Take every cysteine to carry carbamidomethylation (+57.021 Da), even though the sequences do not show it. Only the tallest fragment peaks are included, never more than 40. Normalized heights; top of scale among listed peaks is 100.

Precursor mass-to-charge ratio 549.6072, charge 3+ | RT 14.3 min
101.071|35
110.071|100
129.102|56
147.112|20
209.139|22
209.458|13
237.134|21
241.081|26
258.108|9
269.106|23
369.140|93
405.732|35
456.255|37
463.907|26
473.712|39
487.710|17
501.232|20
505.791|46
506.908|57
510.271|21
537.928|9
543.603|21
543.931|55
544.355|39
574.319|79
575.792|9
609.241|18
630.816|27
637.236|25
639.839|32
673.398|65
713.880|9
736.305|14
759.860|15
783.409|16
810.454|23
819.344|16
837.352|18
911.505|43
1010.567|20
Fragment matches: 147.112 y1 +K; 544.355 y4 +QIR; 673.398 y5 +E; 810.454 y6 +H; 405.732 y6(2+); 911.505 y7 +T; 456.255 y7(2+); 1010.567 y8 +V; 505.791 y8(2+); 574.319 y9(2+) +H; 639.839 y10(2+) +M; 241.081 b2 +(-17.03)-QE; 369.140 b3 +Q; 637.236 b5 +MH; 736.305 b6 +V; 837.352 b7 +T; 487.710 b8(2+) +H; 129.102 y1-H2O; 819.344 b7-H2O; 609.241 a5; 543.603 parent-H2O(3+); 543.931 parent-NH3(3+); 209.139 int. HV-CO; 237.134 int. HV; 258.108 int. EQ; 269.106 int. MH; 101.071 imm Q; 110.071 imm H
Candidate: (-17.03)-QEQMHVTHEQIRK
Reliability: 0.99
Modifications: cyclisation to pyroglutamate on the N-terminus; Elemental formula: C69H111N23O22S; Precursor mass error: +0.2 ppm; Matched intensity: 79%; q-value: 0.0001; Neutral mass: 1645.800 Da; Residues the ladder does not order: Q1-E2, Q10-R12

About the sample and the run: Sample: Homo sapiens. Sample details: material: right atrium biopsy; clinical group: mitral valve regurgitation; fraction: 7. Digestion protease: trypsin. Acquired on Q Exactive with HCD.